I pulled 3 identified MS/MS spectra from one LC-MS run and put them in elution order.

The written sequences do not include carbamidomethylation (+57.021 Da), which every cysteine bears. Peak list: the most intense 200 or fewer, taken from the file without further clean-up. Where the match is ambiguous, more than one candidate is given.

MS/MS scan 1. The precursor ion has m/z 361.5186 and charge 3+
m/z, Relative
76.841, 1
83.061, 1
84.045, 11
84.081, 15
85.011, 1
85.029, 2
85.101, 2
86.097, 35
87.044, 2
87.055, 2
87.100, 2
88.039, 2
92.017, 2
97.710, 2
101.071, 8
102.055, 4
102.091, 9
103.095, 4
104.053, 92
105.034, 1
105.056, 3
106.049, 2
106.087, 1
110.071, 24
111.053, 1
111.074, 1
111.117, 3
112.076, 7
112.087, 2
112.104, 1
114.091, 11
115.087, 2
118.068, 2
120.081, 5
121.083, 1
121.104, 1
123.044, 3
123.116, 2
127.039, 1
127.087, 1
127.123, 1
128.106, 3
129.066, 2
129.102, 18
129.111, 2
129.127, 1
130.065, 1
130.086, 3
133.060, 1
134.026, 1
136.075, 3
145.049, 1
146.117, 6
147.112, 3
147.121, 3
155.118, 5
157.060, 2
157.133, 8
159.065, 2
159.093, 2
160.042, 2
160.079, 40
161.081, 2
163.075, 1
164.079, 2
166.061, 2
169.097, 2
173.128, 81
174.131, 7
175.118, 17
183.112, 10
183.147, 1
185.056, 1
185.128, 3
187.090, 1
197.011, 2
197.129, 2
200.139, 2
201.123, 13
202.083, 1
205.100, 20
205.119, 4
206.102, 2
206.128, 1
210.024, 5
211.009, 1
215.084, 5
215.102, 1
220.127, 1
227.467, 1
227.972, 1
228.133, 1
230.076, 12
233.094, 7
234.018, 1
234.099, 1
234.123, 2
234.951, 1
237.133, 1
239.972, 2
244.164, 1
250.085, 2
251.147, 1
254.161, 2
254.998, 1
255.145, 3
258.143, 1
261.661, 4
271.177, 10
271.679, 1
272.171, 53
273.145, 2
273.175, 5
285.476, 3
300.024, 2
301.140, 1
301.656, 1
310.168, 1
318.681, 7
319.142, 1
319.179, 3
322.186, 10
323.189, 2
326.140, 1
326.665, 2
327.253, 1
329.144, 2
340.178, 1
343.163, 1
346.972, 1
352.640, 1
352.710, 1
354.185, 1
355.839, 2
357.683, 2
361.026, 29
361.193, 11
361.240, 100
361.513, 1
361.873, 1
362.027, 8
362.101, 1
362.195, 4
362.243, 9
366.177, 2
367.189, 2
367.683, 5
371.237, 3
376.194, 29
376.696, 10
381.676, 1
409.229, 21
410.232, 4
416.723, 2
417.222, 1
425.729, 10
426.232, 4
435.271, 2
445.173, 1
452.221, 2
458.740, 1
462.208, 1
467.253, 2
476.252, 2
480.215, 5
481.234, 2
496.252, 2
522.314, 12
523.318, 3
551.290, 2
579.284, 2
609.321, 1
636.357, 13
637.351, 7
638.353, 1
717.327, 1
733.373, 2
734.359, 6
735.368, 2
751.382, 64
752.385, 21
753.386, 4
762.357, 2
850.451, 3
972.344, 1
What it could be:
  MTVN(+0.98)NLHPR | highly likely
Fragment annotation:
mz,ion
86.097,immonium L/I
87.055,immonium N
87.100,immonium L/I 13C
104.053,immonium M
105.056,immonium M 13C
110.071,immonium H
111.074,immonium H 13C
112.087,immonium R-NH3
173.128,internal TV-CO
174.131,internal TV-CO 13C
175.118,y(1)
183.112,internal TV-H2O
200.139,internal NL-CO
201.123,internal TV
202.083,internal N(+0.98)N-CO
205.100,a(2)
205.119,y(3)++
206.102,a(2) 13C
215.084,b(2)-H2O
215.102,internal VN(+0.98)
228.133,internal NL
230.076,internal N(+0.98)N
233.094,b(2)
234.099,b(2) 13C
251.147,internal LH
254.161,y(2)-H2O
255.145,y(2)-NH3
261.661,y(4)++
272.171,y(2)
273.175,y(2) 13C
310.168,y(5)-NH3++
318.681,y(5)++
329.144,internal VN(+0.98)N
343.163,internal N(+0.98)NL
355.839,precursor-NH3+++
367.683,y(6)-NH3++
376.194,y(6)++
376.696,y(6)++ 13C
409.229,y(3)
410.232,y(3) 13C
425.729,y(7)++
426.232,y(7)++ 13C
476.252,y(8)++
480.215,internal N(+0.98)NLH
522.314,y(4)
523.318,y(4) 13C
636.357,y(5)
734.359,y(6)-NH3
735.368,y(6)-NH3 13C
751.382,y(6)
752.385,y(6) 13C
753.386,y(6) 13C2
850.451,y(7)

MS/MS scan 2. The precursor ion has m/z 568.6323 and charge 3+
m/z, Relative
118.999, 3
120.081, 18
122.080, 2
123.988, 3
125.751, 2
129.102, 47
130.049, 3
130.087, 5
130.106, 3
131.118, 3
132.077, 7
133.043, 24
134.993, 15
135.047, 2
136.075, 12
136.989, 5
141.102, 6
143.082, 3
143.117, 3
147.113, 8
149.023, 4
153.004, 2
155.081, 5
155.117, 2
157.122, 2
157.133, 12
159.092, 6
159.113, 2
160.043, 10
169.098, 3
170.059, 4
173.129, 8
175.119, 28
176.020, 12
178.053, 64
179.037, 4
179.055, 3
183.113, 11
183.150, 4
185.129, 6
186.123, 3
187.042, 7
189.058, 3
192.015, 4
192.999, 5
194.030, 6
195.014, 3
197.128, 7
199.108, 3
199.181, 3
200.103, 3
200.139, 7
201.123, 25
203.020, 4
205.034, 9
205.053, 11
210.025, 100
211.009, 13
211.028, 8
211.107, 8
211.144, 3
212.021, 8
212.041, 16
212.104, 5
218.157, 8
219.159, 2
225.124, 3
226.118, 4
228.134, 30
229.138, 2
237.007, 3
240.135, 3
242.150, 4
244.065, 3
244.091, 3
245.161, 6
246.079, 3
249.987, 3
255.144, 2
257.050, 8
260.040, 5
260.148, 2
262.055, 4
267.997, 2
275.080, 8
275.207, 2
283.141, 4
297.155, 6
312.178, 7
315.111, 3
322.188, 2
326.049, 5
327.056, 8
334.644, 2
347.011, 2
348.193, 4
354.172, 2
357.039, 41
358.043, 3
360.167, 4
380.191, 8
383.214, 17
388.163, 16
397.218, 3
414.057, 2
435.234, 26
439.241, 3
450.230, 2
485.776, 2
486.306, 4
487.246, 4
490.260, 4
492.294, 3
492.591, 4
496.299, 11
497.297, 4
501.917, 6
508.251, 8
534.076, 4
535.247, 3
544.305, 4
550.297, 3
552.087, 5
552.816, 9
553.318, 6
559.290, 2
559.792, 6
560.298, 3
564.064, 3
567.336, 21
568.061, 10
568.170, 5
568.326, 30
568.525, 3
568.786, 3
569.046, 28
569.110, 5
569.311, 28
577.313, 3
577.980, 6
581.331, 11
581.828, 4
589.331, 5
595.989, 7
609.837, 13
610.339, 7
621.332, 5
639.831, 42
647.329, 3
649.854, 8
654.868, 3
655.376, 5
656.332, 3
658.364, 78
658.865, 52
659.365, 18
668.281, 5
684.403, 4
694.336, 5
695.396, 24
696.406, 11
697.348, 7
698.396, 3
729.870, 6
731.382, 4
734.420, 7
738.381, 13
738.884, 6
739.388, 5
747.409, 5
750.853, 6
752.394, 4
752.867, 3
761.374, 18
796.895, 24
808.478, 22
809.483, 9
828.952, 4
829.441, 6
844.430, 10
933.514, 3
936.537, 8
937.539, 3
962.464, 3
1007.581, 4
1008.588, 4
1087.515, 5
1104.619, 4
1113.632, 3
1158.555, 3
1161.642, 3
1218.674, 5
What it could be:
  LNCPGGPAQLQALAHR picked at isotope +1 | almost certain
Fragment annotation:
mz,ion
133.043,immonium C(cam)
175.119,y(1)
200.139,a(2)
211.107,b(2)-NH3
212.104,internal PGG
226.118,internal GPA
228.134,b(2)
229.138,b(2) 13C
283.141,internal GGPA
297.155,internal PAQ
312.178,y(2)
315.111,internal CPG
322.188,internal LAH
360.167,a(3)
380.191,internal PGGPA
383.214,y(3)
388.163,b(3)
492.591,y(14)+++
496.299,y(4)
508.251,internal PGGPAQ
544.305,y(10)-NH3++
552.816,y(10)++
553.318,y(10)++ 13C
581.331,y(11)++
581.828,y(11)++ 13C
609.837,y(12)++
610.339,y(12)++ 13C
649.854,y(13)-NH3++
658.364,y(13)++
658.865,y(13)++ 13C
659.365,y(13)++ 13C2
695.396,y(6)
696.406,y(6) 13C
729.870,y(14)-NH3++
738.381,y(14)++
738.884,y(14)++ 13C
739.388,y(14)++ 13C2
808.478,y(7)
809.483,y(7) 13C
936.537,y(8)
937.539,y(8) 13C
1007.581,y(9)
1008.588,y(9) 13C
1104.619,y(10)
1161.642,y(11)
1218.674,y(12)

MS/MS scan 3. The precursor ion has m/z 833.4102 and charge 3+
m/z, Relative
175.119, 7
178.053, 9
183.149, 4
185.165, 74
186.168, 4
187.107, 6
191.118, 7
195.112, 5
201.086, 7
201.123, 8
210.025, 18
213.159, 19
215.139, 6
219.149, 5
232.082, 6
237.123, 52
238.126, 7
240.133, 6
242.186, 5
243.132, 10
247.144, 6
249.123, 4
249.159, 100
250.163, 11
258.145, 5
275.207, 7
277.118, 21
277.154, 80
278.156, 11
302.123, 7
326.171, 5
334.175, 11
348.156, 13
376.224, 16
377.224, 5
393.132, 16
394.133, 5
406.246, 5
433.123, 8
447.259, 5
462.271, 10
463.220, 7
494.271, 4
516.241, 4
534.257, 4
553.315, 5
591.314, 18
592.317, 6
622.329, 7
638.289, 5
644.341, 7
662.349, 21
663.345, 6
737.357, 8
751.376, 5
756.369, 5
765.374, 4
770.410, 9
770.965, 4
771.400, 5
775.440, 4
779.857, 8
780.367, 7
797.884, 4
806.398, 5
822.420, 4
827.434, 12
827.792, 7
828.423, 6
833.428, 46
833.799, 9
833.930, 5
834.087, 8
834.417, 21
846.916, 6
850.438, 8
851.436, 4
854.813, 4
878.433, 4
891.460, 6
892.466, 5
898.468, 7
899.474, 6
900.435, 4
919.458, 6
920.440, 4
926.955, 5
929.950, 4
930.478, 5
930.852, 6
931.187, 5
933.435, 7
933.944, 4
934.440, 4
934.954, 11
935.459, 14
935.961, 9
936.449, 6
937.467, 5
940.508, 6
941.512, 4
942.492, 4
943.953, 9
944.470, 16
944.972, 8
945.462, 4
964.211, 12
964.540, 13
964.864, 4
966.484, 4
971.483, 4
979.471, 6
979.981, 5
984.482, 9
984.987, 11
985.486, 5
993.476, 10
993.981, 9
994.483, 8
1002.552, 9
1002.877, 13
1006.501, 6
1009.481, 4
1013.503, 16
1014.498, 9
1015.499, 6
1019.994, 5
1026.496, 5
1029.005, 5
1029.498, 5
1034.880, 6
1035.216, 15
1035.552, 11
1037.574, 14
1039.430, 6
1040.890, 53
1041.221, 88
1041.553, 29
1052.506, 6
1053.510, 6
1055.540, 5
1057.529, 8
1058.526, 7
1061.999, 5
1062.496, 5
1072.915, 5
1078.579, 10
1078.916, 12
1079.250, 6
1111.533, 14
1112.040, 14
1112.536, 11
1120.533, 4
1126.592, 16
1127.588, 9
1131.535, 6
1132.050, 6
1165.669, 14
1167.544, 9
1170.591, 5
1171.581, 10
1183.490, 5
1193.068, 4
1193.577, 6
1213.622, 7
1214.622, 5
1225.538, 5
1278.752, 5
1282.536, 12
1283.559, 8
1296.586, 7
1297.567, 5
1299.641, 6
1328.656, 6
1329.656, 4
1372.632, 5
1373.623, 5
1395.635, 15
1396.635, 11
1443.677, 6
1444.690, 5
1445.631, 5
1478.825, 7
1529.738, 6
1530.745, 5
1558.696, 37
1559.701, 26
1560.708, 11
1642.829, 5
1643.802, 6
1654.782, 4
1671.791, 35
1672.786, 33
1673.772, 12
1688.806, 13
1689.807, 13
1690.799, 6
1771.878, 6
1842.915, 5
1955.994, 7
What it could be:
  IYVASVHQDLSDDDIKSVFEAF | almost certain
Fragment annotation:
mz,ion
187.107,internal SV
201.086,internal EA
201.123,internal LS
219.149,internal VF-CO
237.123,y(2)
238.126,y(2) 13C
240.133,internal VAS-H2O
242.186,internal IK
247.144,internal VF
249.123,internal FE-CO
249.159,a(2)
250.163,a(2) 13C
258.145,internal VAS
277.118,internal FE
277.154,b(2)
278.156,b(2) 13C
334.175,internal YVA
348.156,y(3)-H2O
376.224,b(3)
377.224,b(3) 13C
433.123,internal SDDD
447.259,b(4)
462.271,internal KSVF
463.220,internal SVFE
770.410,b(7)
779.857,b(14)++
827.434,y(7)
898.468,b(8)
899.474,b(8) 13C
900.435,b(16)++
933.435,y(16)++
933.944,y(16)++ 13C
934.440,y(16)++ 13C2
934.954,b(17)-H2O++
935.459,b(17)-H2O++ 13C
935.961,b(17)-H2O++ 13C2
940.508,y(8)
941.512,y(8) 13C
943.953,b(17)++
984.482,b(18)-H2O++
984.987,b(18)-H2O++ 13C
985.486,b(18)-H2O++ 13C2
993.476,b(18)++
993.981,b(18)++ 13C
994.483,b(18)++ 13C2
1013.503,b(9)
1014.498,b(9) 13C
1015.499,b(9) 13C2
1026.496,y(18)++
1055.540,y(9)
1061.999,y(19)++
1062.496,y(19)++ 13C
1111.533,y(20)++
1112.040,y(20)++ 13C
1112.536,y(20)++ 13C2
1126.592,b(10)
1127.588,b(10) 13C
1131.535,b(20)++
1170.591,y(10)
1193.068,y(21)++
1193.577,y(21)++ 13C
1213.622,b(11)
1214.622,b(11) 13C
1328.656,b(12)
1329.656,b(12) 13C
1372.632,y(12)
1443.677,b(13)
1444.690,b(13) 13C
1558.696,b(14)
1559.701,b(14) 13C
1560.708,b(14) 13C2
1654.782,b(15)-NH3
1671.791,b(15)
1672.786,b(15) 13C

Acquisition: Species in the dataset: Homo sapiens and Mus musculus. The protease used was trypsin. The mass spectrometer was Q Exactive.